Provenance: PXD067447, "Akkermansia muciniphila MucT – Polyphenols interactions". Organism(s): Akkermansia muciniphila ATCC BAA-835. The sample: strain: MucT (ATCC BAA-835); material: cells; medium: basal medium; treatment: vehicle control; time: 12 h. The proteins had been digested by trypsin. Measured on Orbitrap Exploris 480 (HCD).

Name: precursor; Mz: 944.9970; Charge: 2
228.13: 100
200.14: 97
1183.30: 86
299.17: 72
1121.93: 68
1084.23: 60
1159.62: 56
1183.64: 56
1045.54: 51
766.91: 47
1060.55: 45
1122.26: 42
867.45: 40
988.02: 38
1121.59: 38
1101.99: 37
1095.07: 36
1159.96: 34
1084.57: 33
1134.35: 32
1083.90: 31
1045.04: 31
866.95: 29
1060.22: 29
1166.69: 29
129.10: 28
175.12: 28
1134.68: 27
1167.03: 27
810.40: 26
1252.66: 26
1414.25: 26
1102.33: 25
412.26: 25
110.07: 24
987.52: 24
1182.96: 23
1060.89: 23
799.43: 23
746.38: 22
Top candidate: NIEPGLKAMFVDIGQEK (prob. 0.60)
Peaks accounted for: 129.10 (y1-H2O), 200.14 (a2), 228.13 (b2), 299.17 (int IGQ), 766.91 (y14 2+), 1084.57 (b10-NH3), 1183.64 (b11-NH3)